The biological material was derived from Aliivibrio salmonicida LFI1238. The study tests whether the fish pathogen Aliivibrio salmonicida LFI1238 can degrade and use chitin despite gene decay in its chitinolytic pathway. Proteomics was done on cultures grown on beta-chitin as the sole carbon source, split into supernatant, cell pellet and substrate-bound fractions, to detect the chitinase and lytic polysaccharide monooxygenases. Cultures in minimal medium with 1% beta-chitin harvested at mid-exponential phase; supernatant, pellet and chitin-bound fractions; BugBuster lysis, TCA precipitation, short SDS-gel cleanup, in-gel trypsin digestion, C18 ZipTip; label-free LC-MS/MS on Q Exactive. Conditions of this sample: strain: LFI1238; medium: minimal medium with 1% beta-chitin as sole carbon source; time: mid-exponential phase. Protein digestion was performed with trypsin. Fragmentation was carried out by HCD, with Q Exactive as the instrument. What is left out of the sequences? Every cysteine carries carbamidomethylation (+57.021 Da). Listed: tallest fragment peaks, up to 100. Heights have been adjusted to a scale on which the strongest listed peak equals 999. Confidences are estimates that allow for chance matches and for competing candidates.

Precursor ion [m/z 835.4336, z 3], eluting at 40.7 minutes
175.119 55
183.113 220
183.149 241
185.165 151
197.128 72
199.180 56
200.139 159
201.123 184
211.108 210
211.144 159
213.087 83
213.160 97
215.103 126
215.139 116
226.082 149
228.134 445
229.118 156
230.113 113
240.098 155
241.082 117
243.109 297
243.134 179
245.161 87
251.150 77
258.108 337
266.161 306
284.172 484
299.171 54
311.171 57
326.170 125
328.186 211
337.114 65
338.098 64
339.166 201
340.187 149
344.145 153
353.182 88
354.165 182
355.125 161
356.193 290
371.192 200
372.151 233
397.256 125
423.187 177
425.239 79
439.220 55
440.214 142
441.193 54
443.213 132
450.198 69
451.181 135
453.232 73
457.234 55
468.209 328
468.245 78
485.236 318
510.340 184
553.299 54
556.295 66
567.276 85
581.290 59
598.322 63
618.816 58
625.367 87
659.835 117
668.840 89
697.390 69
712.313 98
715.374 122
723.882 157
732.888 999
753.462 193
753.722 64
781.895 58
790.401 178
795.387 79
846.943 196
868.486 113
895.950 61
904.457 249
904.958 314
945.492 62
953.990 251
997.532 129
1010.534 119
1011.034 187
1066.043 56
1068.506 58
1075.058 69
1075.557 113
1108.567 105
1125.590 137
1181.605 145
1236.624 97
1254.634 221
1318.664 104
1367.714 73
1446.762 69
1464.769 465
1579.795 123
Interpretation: LNQELVDLDPIEQEDKDLLHK [0.99]
Formula: C109H178N28O39; Theoretical neutral mass: 2503.2806 Da; Precursor error: -0.6 ppm; Matched intensity: 79%; Protein: Glutamate synthase [NADPH] large chain (gltB, B6EKZ4); Protein positions: 1437-1457; Protein's organism: Aliivibrio salmonicida
Peak assignments:
732.888,y12++
284.172,y2
1464.769,y12
228.134,b2
258.108,int(QE)
468.209,b4-NH3
485.236,b4
904.958,y15++ iso1
266.161,y2-H2O
243.109,int(NQ)
356.193,b3
953.990,y16++
904.457,y15++
183.149,int(PI-CO)
372.151,int(NQE)
1254.634,y10
328.186,int(LVD)
211.108,b2-NH3
339.166,b3-NH3
371.192,int(QEL)
846.943,y14++
753.462,y6
1011.034,y17++ iso1
201.123,int(DL-CO)
510.340,y4
243.134,int(EL)
790.401,y13++
211.144,int(PI)
200.139,a2
723.882,y12-H2O++
229.118,int(DL)
240.098,int(QE-H2O)
344.145,int(DLD)
185.165,int(LV-CO)
340.187,int(PIE)
1125.590,y9
443.213,int(VDLD)
997.532,y8
215.103,int(VD)
326.170,int(LDP)
397.256,y3
1579.795,y13
1010.534,y17++
215.139,int(EL-CO)
868.486,y7
230.113,int(QE-CO)
1075.557,y18++ iso1
1108.567,y9-NH3
712.313,int(PIEQED)
1236.624,y10-H2O
213.160,int(LV)
353.182,int(QEL-H2O)
625.367,y5
213.087,int(DP)
795.387,b7-NH3
468.245,int(PIEQ)
251.150,int(LH)
1367.714,y11
1446.762,y12-H2O
697.390,b6
1075.058,y18++
598.322,b5
895.950,y15-NH3++
581.290,b5-NH3
781.895,y13-NH3++
618.816,y10-H2O++
1066.043,y18-H2O++